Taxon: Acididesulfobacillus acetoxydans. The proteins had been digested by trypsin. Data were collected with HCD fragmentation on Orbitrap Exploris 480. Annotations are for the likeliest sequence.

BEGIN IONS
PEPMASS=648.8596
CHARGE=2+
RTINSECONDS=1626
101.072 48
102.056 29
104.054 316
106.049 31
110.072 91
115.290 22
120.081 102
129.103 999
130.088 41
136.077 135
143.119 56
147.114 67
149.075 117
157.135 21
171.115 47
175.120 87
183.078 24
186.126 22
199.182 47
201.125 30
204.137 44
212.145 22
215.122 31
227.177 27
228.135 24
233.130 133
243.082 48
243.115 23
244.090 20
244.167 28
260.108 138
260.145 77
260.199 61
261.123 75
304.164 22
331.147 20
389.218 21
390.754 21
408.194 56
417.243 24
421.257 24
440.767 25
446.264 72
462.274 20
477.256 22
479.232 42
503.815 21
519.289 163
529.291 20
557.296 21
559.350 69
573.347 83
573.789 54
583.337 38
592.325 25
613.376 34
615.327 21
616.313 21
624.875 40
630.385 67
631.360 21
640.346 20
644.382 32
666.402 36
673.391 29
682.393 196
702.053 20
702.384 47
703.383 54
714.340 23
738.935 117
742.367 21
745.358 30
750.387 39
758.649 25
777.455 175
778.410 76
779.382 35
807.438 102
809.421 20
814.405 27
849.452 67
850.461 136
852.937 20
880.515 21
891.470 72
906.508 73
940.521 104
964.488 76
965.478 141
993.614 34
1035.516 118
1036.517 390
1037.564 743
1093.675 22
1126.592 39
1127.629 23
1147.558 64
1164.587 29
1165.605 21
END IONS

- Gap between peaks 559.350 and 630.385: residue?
  Between the peaks lies a gap of 71.035, matching alanine (A), for which the residue mass is 71.037.

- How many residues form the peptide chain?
  A total of 11 residues.

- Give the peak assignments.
  immonium E: 102.06
immonium M: 104.05
immonium F: 120.08
y1-H2O: 129.10
y1-NH3: 130.09
immonium Y: 136.08
y1: 147.11
b2-NH3: 243.12
b2: 260.15
y2: 260.20
int PYF: 408.19
y4: 446.26
int PYFA: 479.23
y9++: 519.29
y5: 559.35
y10++: 583.34
y6: 630.39
precursor-NH3++: 640.35
y7: 777.46
y8: 940.52

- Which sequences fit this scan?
  #1 MKPYFALGELK (prob. 0.99)
Likely also present: MQADFEGVLER, charge 2, m/z 647.81; its peaks: y1 175.12, b2 260.11, y2 304.16, b3 331.15, y6 702.38, y7 849.45, y9 1035.52